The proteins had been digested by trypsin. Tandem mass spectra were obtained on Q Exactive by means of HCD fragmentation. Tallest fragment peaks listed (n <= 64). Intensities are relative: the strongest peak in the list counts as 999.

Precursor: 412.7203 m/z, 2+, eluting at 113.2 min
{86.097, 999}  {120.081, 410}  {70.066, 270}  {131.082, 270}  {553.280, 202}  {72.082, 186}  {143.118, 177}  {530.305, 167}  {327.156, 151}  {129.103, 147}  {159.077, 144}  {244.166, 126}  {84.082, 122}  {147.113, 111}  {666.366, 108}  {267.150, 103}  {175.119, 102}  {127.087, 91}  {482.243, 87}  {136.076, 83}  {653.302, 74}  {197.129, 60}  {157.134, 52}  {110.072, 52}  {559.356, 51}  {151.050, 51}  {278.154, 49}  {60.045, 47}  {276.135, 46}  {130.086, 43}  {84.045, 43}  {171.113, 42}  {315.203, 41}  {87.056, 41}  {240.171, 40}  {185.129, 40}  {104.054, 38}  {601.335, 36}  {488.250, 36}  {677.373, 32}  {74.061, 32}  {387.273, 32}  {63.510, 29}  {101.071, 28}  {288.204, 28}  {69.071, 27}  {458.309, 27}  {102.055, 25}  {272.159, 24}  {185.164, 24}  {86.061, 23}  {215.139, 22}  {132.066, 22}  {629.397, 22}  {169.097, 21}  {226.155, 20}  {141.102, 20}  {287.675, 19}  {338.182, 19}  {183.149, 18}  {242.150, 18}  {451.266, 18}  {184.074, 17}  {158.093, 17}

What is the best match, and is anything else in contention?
{"SAIAGFMK": "99%"}

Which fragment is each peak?
147.113: y1 | 278.154: y2 | 482.243: y4 | 553.280: y5 | 666.366: y6 | 159.077: b2 | 272.159: b3 | 129.103: y1-18 | 130.086: y1-17 | 60.045: a1 | 131.082: a2 | 244.166: a3 | 157.134: internal AI-28 | 185.129: internal AI | 242.150: internal IAG | 276.135: internal AGF | 84.082: imm. K-17 | 86.097: imm. L/I | 104.054: imm. M | 120.081: imm. F